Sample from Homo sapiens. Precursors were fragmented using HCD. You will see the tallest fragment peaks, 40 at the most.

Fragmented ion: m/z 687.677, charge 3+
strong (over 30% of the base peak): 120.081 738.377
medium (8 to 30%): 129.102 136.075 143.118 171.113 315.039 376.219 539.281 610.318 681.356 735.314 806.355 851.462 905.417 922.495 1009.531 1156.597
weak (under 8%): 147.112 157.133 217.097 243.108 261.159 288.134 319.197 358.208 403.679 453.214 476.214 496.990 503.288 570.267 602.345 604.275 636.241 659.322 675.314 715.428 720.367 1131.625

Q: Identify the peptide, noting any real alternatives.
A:
- AVM[Oxidation]GASAAMVFSALGAAYGTAK (0.95)

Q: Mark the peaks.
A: 120.081 F immonium, 129.102 y1-H2O, 136.075 Y immonium, 143.118 a2, 147.112 y1, 171.113 b2, 319.197 y3, 358.208 y4-H2O, 376.219 y4, 539.281 y5, 604.275 b7, 610.318 y6, 675.314 b8, 681.356 y7, 720.367 y8-H2O, 738.377 y8, 806.355 b9, 851.462 y9, 905.417 b10, 922.495 y10, 1009.531 y11, 1156.597 y12

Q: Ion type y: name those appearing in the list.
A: y1, y3, y4, y5, y6, y7, y8, y9, y10, y11 and y12.

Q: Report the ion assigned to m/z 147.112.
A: You are looking at y1 at m/z 147.112, which corresponds to the last residue (K), charge 1+.